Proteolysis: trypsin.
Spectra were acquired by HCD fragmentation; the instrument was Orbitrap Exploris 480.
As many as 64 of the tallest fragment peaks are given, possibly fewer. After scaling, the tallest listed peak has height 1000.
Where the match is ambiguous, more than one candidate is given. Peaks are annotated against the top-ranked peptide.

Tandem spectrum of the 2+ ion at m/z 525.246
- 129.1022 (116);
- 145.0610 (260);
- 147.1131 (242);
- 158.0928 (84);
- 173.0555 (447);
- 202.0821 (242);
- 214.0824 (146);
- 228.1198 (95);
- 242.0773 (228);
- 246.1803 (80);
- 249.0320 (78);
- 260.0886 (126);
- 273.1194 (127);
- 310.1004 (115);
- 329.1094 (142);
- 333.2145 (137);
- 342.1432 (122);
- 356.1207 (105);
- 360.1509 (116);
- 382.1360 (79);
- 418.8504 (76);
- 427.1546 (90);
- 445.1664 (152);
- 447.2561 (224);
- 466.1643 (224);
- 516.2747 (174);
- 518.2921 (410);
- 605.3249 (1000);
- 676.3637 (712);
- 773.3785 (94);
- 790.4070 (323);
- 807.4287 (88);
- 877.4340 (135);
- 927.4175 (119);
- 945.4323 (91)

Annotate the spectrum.
129.1022 y1-18
145.0610 a2
147.1131 y1
173.0555 b2
202.0821 internal-SN
242.0773 b3-18
246.1803 y2
260.0886 b3
273.1194 internal-SNA
333.2145 y3
356.1207 b4-18
360.1509 internal-SNAS
427.1546 b5-18
445.1664 b5
447.2561 y4
518.2921 y5
605.3249 y6
676.3637 y7
773.3785 y8-17
790.4070 y8
877.4340 y9

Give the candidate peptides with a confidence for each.
DGSNASANSVK (prob. 0.99)

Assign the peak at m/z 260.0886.
m/z 260.0886 = b3; the first 3 residues (DGS), charge 1+.

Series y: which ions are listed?
y1, y2, y3, y4, y5, y6, y7, y8 and y9.

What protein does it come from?
Paired amphipathic helix protein Sin3b (LOC113504319, A0A7E5WQC9), residues 1023 to 1033 (not unique: other genes encoding it, 1).

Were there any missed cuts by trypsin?
None.